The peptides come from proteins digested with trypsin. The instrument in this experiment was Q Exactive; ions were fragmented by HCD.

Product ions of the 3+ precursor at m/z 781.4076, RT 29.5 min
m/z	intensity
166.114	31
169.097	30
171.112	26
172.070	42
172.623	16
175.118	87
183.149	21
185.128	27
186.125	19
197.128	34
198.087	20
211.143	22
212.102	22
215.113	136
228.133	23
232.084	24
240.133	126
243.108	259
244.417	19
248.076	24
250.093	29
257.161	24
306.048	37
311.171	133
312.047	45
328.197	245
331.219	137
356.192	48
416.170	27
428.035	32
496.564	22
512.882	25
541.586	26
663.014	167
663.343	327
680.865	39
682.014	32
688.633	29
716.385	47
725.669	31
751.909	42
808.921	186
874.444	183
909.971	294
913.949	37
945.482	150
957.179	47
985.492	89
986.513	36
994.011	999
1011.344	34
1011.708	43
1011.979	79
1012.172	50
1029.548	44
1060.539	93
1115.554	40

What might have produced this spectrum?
{"LGGGAPAAMNAANEVAVAAFLDRR": "99%"}

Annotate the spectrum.
mz,ion
175.118,y1
331.219,y2
166.114,y2²⁺
680.865,y12²⁺
716.385,y13²⁺
751.909,y14²⁺
808.921,y15²⁺
874.444,y16²⁺
909.971,y17²⁺
945.482,y18²⁺
994.011,y19²⁺
1029.548,y20²⁺
171.112,b2
228.133,b3
356.192,b5
215.113,y3-NH3²⁺
985.492,y19-NH3²⁺
328.197,a5
169.097,int(AP)
172.070,int(GGG)
240.133,int(APA)
243.108,int(GGGA)
311.171,int(APAA)

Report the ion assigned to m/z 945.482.
The peak at m/z 945.482 comes from y18²⁺, that is, the last 18 residues (AAMNAANEVAVAAFLDRR), charge 2+.

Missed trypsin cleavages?
No cut occurred after R23, so the count is 1.

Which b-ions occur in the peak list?
b2, b3 and b5.

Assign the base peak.
The annotation at m/z 994.011 is y19²⁺, which stands for the last 19 residues (PAAMNAANEVAVAAFLDRR), charge 2+.